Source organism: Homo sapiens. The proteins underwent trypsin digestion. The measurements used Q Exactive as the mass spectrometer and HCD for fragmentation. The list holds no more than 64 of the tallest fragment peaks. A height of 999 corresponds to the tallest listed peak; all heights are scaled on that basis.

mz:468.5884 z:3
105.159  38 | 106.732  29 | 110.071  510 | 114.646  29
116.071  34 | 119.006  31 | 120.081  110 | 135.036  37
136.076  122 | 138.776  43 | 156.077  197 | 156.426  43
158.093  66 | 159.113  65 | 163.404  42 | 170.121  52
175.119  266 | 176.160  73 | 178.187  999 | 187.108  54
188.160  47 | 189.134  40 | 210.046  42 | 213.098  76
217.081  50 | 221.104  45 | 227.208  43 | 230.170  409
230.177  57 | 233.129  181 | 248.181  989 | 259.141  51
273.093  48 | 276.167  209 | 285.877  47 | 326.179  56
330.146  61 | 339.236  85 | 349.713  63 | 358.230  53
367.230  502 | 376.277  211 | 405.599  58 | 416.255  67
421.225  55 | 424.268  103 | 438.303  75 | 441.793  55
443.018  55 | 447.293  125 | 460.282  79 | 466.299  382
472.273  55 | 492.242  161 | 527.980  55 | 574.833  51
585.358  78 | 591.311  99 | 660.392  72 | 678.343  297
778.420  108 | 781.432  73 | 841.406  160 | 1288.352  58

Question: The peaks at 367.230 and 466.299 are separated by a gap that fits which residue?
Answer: Subtraction gives 99.069, which matches the residue mass of valine (V) (99.068).

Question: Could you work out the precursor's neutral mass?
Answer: Subtract 1.00728 from the m/z and multiply the result by 3: 1402.743 Da.

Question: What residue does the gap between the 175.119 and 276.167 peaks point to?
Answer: The step is 101.048; threonine (T) has residue mass 101.048 and matches it.

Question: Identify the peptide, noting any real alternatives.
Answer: [TMT6plex]-HVPYSVSETR, 99%

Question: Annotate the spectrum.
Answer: {"110.071": "immonium H", "136.076": "immonium Y", "158.093": "y1-NH3", "175.119": "y1", "230.170": "tag ion", "259.141": "y2-NH3", "276.167": "y2", "339.236": "a1", "367.230": "b1", "438.303": "a2", "466.299": "b2", "492.242": "y4", "591.311": "y5", "678.343": "y6", "841.406": "y7"}